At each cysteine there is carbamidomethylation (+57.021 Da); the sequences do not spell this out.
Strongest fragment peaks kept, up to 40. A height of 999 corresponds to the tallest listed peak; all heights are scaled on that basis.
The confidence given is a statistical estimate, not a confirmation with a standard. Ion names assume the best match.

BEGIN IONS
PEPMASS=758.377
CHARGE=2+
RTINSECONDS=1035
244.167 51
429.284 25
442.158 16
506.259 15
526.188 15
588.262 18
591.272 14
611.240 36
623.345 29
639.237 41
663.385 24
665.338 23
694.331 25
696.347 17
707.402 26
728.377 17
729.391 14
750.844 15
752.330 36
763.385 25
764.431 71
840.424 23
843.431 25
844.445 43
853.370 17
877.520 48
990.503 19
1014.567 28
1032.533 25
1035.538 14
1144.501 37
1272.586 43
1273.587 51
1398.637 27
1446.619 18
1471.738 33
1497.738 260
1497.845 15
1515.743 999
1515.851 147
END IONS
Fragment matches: [(244.167, "y2 +PK"), (663.385, "y5 +QYK"), (764.431, "y6 +T"), (877.520, "y7 +L"), (1014.567, "y8 +H"), (665.338, "y11^2 +EDA"), (639.237, "b6"), (752.330, "b7 +L"), (853.370, "b8 +T"), (1144.501, "b10 +QY"), (1272.586, "b11 +K"), (611.240, "a6"), (1515.743, "prec"), (1273.587, "b11+i")]
Likeliest peptide: EGEDAHLTQYKPK (prob. 99%)
Mods: none
Calculated mass: 1514.7365 Da
Share of listed intensity explained: 62%
Protein: Keratin, type I cytoskeletal 17 (Krt17, Q9QWL7)
Position in protein: 389-401
Organism: Mus musculus
Order not fixed by the main ion series: E1-G2, E3-A5, Q9-Y10, P12-K13

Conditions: Organism of origin: Mus musculus. Sample conditions: material: bone marrow myeloma cells; treatment: immunoprecipitation with anti-YBX1 antibody; extract: YBX1 immunoprecipitate, in-gel trypsin digest. Digestion was done with trypsin. Fragmentation was carried out by CID, with Q Exactive HF as the instrument.